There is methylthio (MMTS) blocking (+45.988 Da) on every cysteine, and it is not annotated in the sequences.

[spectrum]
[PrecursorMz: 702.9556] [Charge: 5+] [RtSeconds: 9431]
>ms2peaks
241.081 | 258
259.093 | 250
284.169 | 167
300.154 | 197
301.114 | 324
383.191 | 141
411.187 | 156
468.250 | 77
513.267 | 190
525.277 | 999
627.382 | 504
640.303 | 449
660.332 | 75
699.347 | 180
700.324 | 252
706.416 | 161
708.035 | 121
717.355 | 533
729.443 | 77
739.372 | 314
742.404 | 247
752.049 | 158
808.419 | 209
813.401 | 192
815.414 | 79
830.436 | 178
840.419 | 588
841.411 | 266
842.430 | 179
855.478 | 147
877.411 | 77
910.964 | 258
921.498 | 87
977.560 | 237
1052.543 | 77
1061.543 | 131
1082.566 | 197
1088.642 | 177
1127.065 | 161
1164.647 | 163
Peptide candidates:
#1 VINDAFGIEEGLMTTVHSLTATQK[+114.0429]TVDGPSHK: 0.90
PTMs: a diglycine remnant of ubiquitin on K24; Chemical formula: C151H244N42O52S; Bonds covered: 16 of 31; Organism: Saccharomyces cerevisiae; Order not fixed by the main ion series: V1-A5, G11-L12, T14-V16, S18-Q23, P29-S30, H31-K32
Peak annotations: {"internal EE-H2O": 241.081, "internal EE": 259.093, "y2": 284.169, "internal GIE": 300.154, "internal NDA": 301.114, "y4": 468.250, "b5": 513.267, "y5": 525.277, "y6": 640.303, "b6": 660.332, "precursor-H2O^5": 699.347, "b7-NH3": 700.324, "y19+++": 708.035, "b7": 717.355, "y7": 739.372, "y22+++": 808.419, "b8-NH3": 813.401, "b8": 830.436, "y8": 840.419, "y15++": 842.430, "y16++": 910.964, "y19-H2O++": 1052.543, "y19++": 1061.543, "y9": 1082.566, "y20++": 1127.065}

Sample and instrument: The origin of the sample is Saccharomyces cerevisiae. Digestion: trypsin. Which instrument? Q Exactive.